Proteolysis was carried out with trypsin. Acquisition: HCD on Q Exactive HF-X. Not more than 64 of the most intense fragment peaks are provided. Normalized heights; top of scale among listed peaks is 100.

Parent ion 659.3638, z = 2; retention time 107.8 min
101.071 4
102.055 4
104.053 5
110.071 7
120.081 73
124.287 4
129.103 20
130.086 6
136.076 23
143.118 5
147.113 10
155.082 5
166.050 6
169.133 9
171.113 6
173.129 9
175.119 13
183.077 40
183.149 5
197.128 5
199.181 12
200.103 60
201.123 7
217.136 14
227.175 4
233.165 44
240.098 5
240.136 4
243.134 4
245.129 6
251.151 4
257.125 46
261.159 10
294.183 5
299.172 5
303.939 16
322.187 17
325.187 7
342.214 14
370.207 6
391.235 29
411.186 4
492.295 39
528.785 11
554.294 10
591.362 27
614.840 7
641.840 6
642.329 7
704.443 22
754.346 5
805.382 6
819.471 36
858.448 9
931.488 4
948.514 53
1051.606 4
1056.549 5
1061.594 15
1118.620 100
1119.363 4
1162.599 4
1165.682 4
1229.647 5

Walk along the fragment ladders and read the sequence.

The uncharged mass of the precursor at m/z 659.3638 (2+) is 1316.713 Da.

Start at 19.018 (water plus a proton) and follow the y series from the C-terminus:
y1 175.119: +156.101 = R
y2 322.187: +147.068 = F
y4 492.295: +170.108 = a gap that fits A + V, or G + L/I (order open)
y5 591.362: +99.067 = V
y6 704.443: +113.081 = L/I
y7 819.471: +115.028 = D
y8 948.514: +129.043 = E
y9 1061.594: +113.080 = L/I
y10 1118.620: +57.026 = G
From the last y ion to the whole peptide (MH+): 199.10 = a gap that fits A + Q (order open)

Starting from a proton (1.007), the b series reads from the N-terminus:
b2 200.103: +199.096 = a gap that fits A + Q (order open)
b3 257.125: +57.022 = G
b4 370.207: +113.082 = L/I

So far the sequence reads [gap 199.096]GLEDLV[gap 170.108]FR, with masses in place of the unread parts. L stands for leucine or isoleucine, which have the same mass.

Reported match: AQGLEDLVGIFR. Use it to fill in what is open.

Gap 199.096 -> AQ (199.096)
Gap 170.108 -> GI (170.106)
Peptide mass: 1316.709 Da (calculated).

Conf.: 0.99
Matched peaks: y1 175.12 | y2 322.19 | y4 492.30 | y5 591.36 | y6 704.44 | y7 819.47 | y8 948.51 | y9 1061.59 | y10 1118.62 | b2 200.10 | b3 257.13 | b4 370.21 | y8-NH3 931.49 | y11-NH3 1229.65 | y11-H2O++ 614.84 | b2-NH3 183.08 | b3-NH3 240.10 | a4 342.21 | int. GL-CO 143.12 | int. GL 171.11 | int. IF-CO 233.17 | int. LE 243.13 | int. IF 261.16 | int. QGL 299.17 | immonium Q 101.07 | immonium E 102.06 | immonium F 120.08